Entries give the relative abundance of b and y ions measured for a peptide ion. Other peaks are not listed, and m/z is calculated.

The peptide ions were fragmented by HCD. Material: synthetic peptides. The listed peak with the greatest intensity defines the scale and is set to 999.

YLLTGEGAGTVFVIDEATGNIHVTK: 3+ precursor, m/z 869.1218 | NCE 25
* 147.113  83 "y1"
* 248.160  60 "y2"
* 277.155  648 "b2"
* 390.239  141 "b3"
* 484.288  68 "y4"
* 491.286  60 "b4"
* 677.350  53 "b6"
* 768.436  78 "y7"
* 805.409  63 "b8"
* 900.978  229 "y17(2+)"
* 936.497  133 "y18(2+)"
* 940.521  129 "y9"
* 965.007  398 "y19(2+)"
* 1029.529  316 "y20(2+)"
* 1058.039  810 "y21(2+)"
* 1062.547  63 "b11"
* 1069.564  82 "y10"
* 1108.563  999 "y22(2+)"
* 1165.105  816 "y23(2+)"
* 1184.591  243 "y11"
* 1209.615  60 "b12"
* 1297.675  255 "y12"
* 1543.812  169 "y14"

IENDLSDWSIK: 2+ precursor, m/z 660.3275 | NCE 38
* 147.113  612 "y1"
* 243.134  999 "b2"
* 260.197  681 "y2"
* 347.229  483 "y3"
* 357.177  51 "b3"
* 472.204  195 "b4"
* 533.308  605 "y4"
* 648.335  181 "y5"
* 735.367  430 "y6"
* 848.451  201 "y7"
* 963.478  167 "y8"
* 1077.521  225 "y9"
* 1206.564  90 "y10"

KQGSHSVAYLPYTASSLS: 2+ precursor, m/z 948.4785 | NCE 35
* 110.071  102 "imm(H)"
* 219.134  90 "y2"
* 306.166  16 "y3"
* 479.741  254 "b9(2+)"
* 536.283  290 "b10(2+)"
* 538.273  81 "b5"
* 584.809  244 "b11(2+)"
* 625.305  91 "b6"
* 666.341  80 "b12(2+)"
* 716.865  60 "b13(2+)"
* 724.374  131 "b7"
* 728.346  21 "y7"
* 752.383  25 "b14(2+)"
* 795.411  218 "b8"
* 825.399  114 "y8"
* 958.474  372 "b9"
* 1071.558  999 "b10"
* 1331.674  45 "b12"

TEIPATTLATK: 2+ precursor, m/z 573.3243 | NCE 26
* 147.113  3 "y1"
* 231.098  745 "b2"
* 248.160  4 "y2"
* 319.198  7 "y3"
* 344.182  213 "b3"
* 401.737  276 "y8(2+)"
* 432.282  5 "y4"
* 441.234  5 "b4"
* 458.279  172 "y9(2+)"
* 512.271  3 "b5"
* 533.329  7 "y5"
* 634.377  21 "y6"
* 705.414  29 "y7"
* 802.467  999 "y8"
* 898.488  1 "b9"
* 915.551  128 "y9"
* 1044.594  3 "y10"

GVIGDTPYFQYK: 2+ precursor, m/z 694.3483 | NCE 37
* 147.113  185 "y1"
* 157.097  397 "b2"
* 270.181  93 "b3"
* 310.176  465 "y2"
* 327.203  51 "b4"
* 423.213  111 "y6(2+)"
* 438.235  308 "y3"
* 442.230  9 "b5"
* 543.277  9 "b6"
* 585.303  620 "y4"
* 748.366  195 "y5"
* 845.419  999 "y6"
* 946.467  317 "y7"
* 1061.494  101 "y8"
* 1118.515  439 "y9"
* 1231.599  63 "y10"

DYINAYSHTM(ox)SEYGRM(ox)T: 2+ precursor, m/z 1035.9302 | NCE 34
* 267.101  39 "y2"
* 279.098  999 "b2"
* 392.182  401 "b3"
* 423.202  34 "y3"
* 480.223  127 "y4"
* 506.225  254 "b4"
* 533.235  30 "b9(2+)"
* 577.262  562 "b5"
* 622.755  70 "y10(2+)"
* 643.287  208 "y5"
* 666.271  47 "y11(2+)"
* 740.325  92 "b6"
* 747.803  39 "y12(2+)"
* 772.329  88 "y6"
* 783.322  76 "y13(2+)"
* 827.357  31 "b7"
* 840.343  58 "y14(2+)"
* 859.361  117 "y7"
* 896.885  52 "y15(2+)"
* 902.883  50 "b15(2+)"
* 964.416  88 "b8"
* 978.417  53 "y16(2+)"
* 1006.397  76 "y8"
* 1065.464  79 "b9"
* 1107.445  75 "y9"
* 1244.503  52 "y10"
* 1331.536  59 "y11"

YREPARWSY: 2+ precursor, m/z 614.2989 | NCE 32
* 182.081  104 "y1"
* 269.113  71 "y2"
* 320.172  102 "b2"
* 387.206  154 "b6(2+)"
* 449.214  99 "b3"
* 523.762  129 "b8(2+)"
* 532.767  999 "y8(2+)"
* 617.304  48 "b5"
* 779.383  390 "y6"
* 908.426  301 "y7"

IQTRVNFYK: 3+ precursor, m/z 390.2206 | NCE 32
* 147.113  999 "y1"
* 242.150  85 "b2"
* 250.153  17 "b4(2+)"
* 310.176  533 "y2"
* 413.732  17 "y6(2+)"
* 464.256  552 "y7(2+)"
* 511.775  24 "b8(2+)"
* 528.285  625 "y8(2+)"
* 571.287  60 "y4"
* 670.356  66 "y5"
* 712.410  56 "b6"
* 826.457  25 "y6"
* 859.478  19 "b7"

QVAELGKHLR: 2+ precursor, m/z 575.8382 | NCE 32
* 175.119  328 "y1"
* 228.134  219 "b2"
* 288.203  140 "y2"
* 299.171  98 "b3"
* 362.235  104 "y6(2+)"
* 425.262  231 "y3"
* 426.756  65 "y7(2+)"
* 428.214  65 "b4"
* 462.275  251 "y8(2+)"
* 511.809  109 "y9(2+)"
* 553.357  88 "y4"
* 610.378  721 "y5"
* 723.462  420 "y6"
* 852.505  303 "y7"
* 923.542  999 "y8"

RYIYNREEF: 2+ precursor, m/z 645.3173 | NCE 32
* 166.086  381 "y1"
* 320.172  114 "b2"
* 424.171  25 "y3"
* 433.256  409 "b3"
* 433.735  415 "b6(2+)"
* 498.257  459 "b7(2+)"
* 562.778  999 "b8(2+)"
* 580.273  61 "y4"
* 596.319  420 "b4"
* 694.315  112 "y5"
* 710.362  300 "b5"
* 857.379  386 "y6"
* 970.463  501 "y7"
* 1133.526  871 "y8"

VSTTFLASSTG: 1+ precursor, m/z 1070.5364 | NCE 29
* 177.087  121 "y2"
* 187.108  161 "b2"
* 264.119  110 "y3"
* 288.155  92 "b3"
* 351.151  195 "y4"
* 389.203  261 "b4"
* 422.188  319 "y5"
* 535.272  708 "y6"
* 536.271  999 "b5"
* 649.356  856 "b6"
* 682.341  325 "y7"
* 720.393  941 "b7"
* 807.425  376 "b8"
* 894.457  71 "b9"

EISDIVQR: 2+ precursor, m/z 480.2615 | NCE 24
* 175.119  142 "y1"
* 243.134  160 "b2"
* 258.169  30 "y4(2+)"
* 303.178  329 "y2"
* 315.682  14 "y5(2+)"
* 330.166  11 "b3"
* 359.198  138 "y6(2+)"
* 402.246  665 "y3"
* 415.740  19 "y7(2+)"
* 445.193  27 "b4"
* 515.330  310 "y4"
* 558.277  10 "b5"
* 630.357  241 "y5"
* 717.389  999 "y6"
* 830.473  15 "y7"

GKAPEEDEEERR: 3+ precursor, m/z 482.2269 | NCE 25
* 166.114  29 "y2(2+)"
* 175.119  6 "y1"
* 186.124  235 "b2"
* 230.635  13 "y3(2+)"
* 257.161  102 "b3"
* 295.156  11 "y4(2+)"
* 331.220  18 "y2"
* 359.678  57 "y5(2+)"
* 417.191  14 "y6(2+)"
* 460.263  6 "y3"
* 481.712  35 "y7(2+)"
* 546.234  15 "y8(2+)"
* 594.760  934 "y9(2+)"
* 630.279  999 "y10(2+)"
* 718.348  9 "y5"
* 727.326  11 "b7"
* 1114.453  11 "b10"